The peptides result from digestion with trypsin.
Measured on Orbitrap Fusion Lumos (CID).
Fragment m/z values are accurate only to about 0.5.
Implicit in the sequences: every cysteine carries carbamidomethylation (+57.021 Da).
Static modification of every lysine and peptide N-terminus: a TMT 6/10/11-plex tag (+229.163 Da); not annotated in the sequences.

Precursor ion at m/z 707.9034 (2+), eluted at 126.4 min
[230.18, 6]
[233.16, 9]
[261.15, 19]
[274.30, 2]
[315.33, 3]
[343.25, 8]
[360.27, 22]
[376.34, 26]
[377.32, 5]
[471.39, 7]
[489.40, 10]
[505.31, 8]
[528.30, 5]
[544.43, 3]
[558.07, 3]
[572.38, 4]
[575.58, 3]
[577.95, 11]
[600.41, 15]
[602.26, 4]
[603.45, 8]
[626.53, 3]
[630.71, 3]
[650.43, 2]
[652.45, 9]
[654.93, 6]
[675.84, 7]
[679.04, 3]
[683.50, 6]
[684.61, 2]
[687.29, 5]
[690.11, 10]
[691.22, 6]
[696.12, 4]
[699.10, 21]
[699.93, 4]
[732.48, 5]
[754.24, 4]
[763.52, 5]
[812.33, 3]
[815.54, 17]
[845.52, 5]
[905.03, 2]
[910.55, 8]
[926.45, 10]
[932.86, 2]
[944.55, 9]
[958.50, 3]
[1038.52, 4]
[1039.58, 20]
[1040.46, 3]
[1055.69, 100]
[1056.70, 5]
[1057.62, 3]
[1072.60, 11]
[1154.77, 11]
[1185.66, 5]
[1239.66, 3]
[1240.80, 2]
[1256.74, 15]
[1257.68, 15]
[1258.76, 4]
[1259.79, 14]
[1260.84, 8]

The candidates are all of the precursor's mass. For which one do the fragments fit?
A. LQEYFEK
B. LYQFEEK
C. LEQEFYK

Best fit: A

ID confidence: 0.99
Peak annotations: 315.33 (a1); 343.25 (b1); 376.34 (y1); 377.32 (y1 M+1); 471.39 (b2); 505.31 (y2); 572.38 (a3); 600.41 (b3); 652.45 (y3); 699.10 (parent-H2O^2); 763.52 (b4); 815.54 (y4); 910.55 (b5); 926.45 (y5-H2O); 944.55 (y5); 1039.58 (b6); 1040.46 (b6 M+1); 1055.69 (y6-NH3); 1056.70 (y6-NH3 M+1); 1072.60 (y6)